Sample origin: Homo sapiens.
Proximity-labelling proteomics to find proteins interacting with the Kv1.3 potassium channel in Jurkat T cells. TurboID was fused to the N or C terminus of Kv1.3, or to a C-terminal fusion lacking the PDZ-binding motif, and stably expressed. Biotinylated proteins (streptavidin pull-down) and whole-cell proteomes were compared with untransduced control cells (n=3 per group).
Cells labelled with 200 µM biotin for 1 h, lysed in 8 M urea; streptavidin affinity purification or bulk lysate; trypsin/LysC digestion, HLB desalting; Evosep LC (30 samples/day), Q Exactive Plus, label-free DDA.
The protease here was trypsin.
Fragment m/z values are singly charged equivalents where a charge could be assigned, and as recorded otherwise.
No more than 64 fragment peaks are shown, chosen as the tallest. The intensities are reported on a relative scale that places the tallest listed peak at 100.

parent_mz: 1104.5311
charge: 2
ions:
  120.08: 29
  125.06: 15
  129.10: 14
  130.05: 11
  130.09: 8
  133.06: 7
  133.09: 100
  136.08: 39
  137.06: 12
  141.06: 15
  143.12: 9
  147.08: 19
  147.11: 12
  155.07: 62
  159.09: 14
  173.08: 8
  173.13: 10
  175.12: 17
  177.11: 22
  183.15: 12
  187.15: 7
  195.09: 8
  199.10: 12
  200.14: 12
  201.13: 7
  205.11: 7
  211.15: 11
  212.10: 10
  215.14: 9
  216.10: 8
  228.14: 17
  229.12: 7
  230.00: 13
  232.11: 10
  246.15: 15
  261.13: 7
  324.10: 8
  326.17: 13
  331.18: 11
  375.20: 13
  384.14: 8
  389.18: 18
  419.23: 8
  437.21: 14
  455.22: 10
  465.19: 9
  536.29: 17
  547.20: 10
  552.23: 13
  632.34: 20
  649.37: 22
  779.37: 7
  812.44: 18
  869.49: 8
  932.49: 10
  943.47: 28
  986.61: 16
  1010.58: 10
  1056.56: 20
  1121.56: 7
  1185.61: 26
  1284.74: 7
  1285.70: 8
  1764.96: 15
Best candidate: HGLEVIYMIEPIDEYC(cam)VQ (probable)
Modifications: carbamidomethylation on C16 | Elemental formula: C99H150N22O31S2 | Calculated mass: 2207.0279 Da | Matched intensity: 31% | Neutral mass: 2207.048 Da | Stretches of unproven order: H1-G2, L3-E4, P11-C16
Peaks accounted for: 130.05 -> y1-NH3; 136.08 -> Y immonium; 147.08 -> y1; 195.09 -> b2; 228.14 -> y2-H2O; 229.12 -> y2-NH3; 246.15 -> y2; 326.17 -> int. PID; 437.21 -> b4; 455.22 -> int. EPID; 536.29 -> b5; 552.23 -> y4-NH3; 649.37 -> b6; 812.44 -> b7; 943.47 -> b8; 1056.56 -> b9; 1185.61 -> b10